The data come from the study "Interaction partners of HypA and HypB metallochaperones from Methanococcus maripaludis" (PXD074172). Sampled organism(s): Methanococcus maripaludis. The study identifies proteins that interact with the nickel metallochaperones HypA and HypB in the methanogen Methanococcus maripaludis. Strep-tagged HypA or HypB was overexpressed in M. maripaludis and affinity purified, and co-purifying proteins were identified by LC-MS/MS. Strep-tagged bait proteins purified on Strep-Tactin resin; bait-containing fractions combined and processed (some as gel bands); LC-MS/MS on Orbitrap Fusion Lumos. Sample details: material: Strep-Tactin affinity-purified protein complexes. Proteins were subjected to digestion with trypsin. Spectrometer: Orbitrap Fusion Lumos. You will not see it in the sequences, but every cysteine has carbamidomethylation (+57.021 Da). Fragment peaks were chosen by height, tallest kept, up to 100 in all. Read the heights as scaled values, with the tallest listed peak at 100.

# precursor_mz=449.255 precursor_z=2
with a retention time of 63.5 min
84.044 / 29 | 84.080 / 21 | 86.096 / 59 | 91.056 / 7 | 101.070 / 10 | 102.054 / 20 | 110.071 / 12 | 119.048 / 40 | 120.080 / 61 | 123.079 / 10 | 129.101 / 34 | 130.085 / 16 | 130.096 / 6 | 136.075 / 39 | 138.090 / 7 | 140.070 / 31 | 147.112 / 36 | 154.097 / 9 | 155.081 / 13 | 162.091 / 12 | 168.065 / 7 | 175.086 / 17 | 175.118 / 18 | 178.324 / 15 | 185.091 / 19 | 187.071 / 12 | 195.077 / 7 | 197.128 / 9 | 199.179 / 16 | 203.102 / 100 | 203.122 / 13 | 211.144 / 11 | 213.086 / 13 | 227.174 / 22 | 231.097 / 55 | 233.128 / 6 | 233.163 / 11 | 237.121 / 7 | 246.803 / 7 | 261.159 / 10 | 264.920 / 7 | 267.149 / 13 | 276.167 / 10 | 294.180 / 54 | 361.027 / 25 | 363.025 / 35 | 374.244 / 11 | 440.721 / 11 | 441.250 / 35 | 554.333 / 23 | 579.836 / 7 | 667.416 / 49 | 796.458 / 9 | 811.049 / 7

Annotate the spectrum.
y1 (147.112) | y2 (294.180) | y3 (441.250) | y4 (554.333) | y5 (667.416) | y6 (796.458) | b2 (231.097) | y1-H2O (129.101) | y1-NH3 (130.085) | b2-H2O (213.086) | a2 (203.102) | int LL-CO (199.179) | int LL (227.174) | int LF-CO (233.163) | int LF (261.159) | int LLF (374.244) | Imm-E-H2O (84.044) | Imm-K-NH3 (84.080) | Imm-L/I (86.096) | Imm-E (102.054) | Imm-F (120.080)

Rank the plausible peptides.
1. TELLFFK, probability 99%

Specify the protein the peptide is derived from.
Alanine--tRNA ligase (alaS, P61710), residues 503 to 509.